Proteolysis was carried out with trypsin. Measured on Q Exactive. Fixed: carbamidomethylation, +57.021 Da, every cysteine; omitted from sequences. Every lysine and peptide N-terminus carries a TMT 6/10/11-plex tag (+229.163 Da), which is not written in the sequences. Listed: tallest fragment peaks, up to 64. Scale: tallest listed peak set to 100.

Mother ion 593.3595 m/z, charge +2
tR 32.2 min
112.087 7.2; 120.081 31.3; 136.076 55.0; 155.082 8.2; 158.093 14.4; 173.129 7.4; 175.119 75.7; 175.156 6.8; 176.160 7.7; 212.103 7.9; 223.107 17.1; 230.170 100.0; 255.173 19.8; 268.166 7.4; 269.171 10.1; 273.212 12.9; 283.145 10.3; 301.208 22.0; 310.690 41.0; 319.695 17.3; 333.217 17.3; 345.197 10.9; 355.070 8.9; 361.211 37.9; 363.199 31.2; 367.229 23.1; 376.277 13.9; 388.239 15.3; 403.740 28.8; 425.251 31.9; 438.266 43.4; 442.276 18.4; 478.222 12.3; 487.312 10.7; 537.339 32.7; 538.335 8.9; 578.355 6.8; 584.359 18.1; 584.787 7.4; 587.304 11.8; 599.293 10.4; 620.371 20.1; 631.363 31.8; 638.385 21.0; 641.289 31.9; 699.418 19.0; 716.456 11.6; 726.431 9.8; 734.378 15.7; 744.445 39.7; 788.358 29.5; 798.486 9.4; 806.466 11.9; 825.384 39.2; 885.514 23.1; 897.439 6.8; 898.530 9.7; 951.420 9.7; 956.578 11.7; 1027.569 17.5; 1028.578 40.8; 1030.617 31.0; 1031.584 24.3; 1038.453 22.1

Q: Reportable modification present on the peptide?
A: No reportable modification.

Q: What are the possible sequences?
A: ASVGSLPGLR
Assignment confidence: 99%
Other candidates: none found

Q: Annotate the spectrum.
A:
m/z 112.087: Imm-R-NH3
m/z 158.093: y1-NH3
m/z 175.119: y1
m/z 230.170: whole tag
m/z 268.166: internal LPG
m/z 273.212: a1
m/z 301.208: b1
m/z 388.239: b2
m/z 425.251: y4-NH3
m/z 442.276: y4
m/z 487.312: b3
m/z 538.335: y5-NH3
m/z 584.359: p-H2O²⁺
m/z 631.363: b5
m/z 699.418: y7
m/z 716.456: a6
m/z 726.431: b6-H2O
m/z 744.445: b6
m/z 798.486: y8
m/z 885.514: y9
m/z 898.530: b8
Probably co-isolated: HAVTVSYFYDSTR (3+, m/z 592.30): y3 363.199, b2 438.266, b3 537.339, b4 638.385, y5 641.289, y6 788.358, y7 951.420, y8 1038.453